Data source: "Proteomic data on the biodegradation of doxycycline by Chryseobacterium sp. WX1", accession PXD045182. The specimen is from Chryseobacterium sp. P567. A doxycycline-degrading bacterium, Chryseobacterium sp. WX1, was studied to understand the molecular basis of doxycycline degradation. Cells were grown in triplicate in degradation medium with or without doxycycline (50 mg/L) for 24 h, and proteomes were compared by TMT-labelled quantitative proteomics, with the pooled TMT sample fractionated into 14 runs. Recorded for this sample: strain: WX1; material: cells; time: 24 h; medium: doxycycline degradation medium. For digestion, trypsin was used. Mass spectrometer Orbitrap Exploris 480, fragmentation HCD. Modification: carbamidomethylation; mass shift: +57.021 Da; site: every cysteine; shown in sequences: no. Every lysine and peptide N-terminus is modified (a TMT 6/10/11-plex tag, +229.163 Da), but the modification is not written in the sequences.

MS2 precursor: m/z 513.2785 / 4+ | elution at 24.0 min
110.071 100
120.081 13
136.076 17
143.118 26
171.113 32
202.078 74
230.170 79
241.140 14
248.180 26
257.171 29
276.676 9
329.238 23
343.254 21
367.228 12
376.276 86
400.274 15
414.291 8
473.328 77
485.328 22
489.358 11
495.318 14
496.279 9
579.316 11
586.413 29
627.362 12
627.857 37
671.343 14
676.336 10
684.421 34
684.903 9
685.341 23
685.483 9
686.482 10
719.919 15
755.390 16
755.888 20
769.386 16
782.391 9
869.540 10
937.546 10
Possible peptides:
#1 MFAYSERPGTPAHK - 0.40
#2 something unlisted - 0.60
Measured neutral mass: 2049.085 Da
Ions assigned:
110.071 100 imm H
120.081 13 imm F
136.076 17 imm Y
143.118 26 none
171.113 32 none
202.078 74 none
230.170 79 cleaved tag
241.140 14 none
248.180 26 none
257.171 29 y2++
276.676 9 none
329.238 23 none
343.254 21 none
367.228 12 none
376.276 86 y1
400.274 15 none
414.291 8 none
473.328 77 none
485.328 22 none
489.358 11 none
495.318 14 none
496.279 9 none
579.316 11 b3
586.413 29 none
627.362 12 none
627.857 37 none
671.343 14 none
676.336 10 b10-H2O++
684.421 34 none
684.903 9 none
685.341 23 b10++
685.483 9 none
686.482 10 none
719.919 15 none
755.390 16 none
755.888 20 none
769.386 16 b12++
782.391 9 none
869.540 10 none
937.546 10 none